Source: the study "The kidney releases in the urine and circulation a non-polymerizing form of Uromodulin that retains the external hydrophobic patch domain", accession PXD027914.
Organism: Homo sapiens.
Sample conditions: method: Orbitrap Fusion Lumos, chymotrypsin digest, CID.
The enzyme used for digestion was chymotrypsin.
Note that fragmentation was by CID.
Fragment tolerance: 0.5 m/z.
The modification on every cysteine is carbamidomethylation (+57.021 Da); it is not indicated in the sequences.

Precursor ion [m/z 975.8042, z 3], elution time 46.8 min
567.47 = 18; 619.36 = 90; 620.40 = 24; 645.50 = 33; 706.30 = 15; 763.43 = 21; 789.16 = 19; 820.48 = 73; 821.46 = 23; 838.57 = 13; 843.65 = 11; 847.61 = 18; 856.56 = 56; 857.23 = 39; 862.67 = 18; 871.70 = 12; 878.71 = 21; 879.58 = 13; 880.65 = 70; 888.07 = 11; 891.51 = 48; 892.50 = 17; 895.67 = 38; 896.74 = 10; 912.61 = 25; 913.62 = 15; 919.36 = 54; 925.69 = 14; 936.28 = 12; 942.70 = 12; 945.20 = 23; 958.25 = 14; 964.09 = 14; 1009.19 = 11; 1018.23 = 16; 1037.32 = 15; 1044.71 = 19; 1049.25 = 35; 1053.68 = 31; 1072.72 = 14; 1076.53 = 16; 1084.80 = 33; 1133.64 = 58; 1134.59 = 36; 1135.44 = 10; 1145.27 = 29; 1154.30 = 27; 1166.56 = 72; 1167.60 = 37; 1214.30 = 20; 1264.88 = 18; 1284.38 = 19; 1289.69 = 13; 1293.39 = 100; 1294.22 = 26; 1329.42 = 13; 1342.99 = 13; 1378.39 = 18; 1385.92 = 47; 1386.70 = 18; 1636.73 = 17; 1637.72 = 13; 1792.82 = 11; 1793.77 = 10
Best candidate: VAAVGTCVAHAEPEEDGVGGQAGGSPPRLH - 99%
PTMs: only the fixed ones; Elemental formula: C122H193N39O43S; Calculated mass: 2924.3835 Da; Explained intensity: 79%; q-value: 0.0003; Termini: one end was not made by the enzyme
Peak identities: 1293.39 -> y26(2+), 619.36 -> y5, 820.48 -> y8, 1166.56 -> b12, 880.65 -> y18(2+), 1133.64 -> y12, 919.36 -> y28(3+), 891.51 -> y9, 1385.92 -> b29(2+), 895.67 -> y27(3+), 1167.60 -> b12 13C, 1134.59 -> y12 13C, 1049.25 -> y21(2+), 645.50 -> y14(2+), 1084.80 -> y22(2+), 1053.68 -> b22(2+), 1145.27 -> b25-18(2+), 1154.30 -> b25(2+), 620.40 -> y5 13C, 821.46 -> y8 13C, 945.20 -> y19(2+) or b20-18(2+), 763.43 -> y7, 1214.30 -> y24(2+), 1044.71 -> b22-18(2+), 1378.39 -> y28(2+), 862.67 -> y26(3+), 567.47 -> y12(2+), 847.61 -> b17(2+), 1264.88 -> y25(2+), 1636.73 -> b16, 892.50 -> y9 13C, 1076.53 -> y11, 1018.23 -> b21(2+), 706.30 -> y6, 925.69 -> b19(2+), 1329.42 -> b28(2+), 1637.72 -> b16 13C, 1342.99 -> y27(2+), 1289.69 -> y14, 838.57 -> b17-18(2+), 843.65 -> y25(3+), 1792.82 -> b18, 888.07 -> b18-18(2+), 1009.19 -> b21-18(2+), 1793.77 -> b18 13C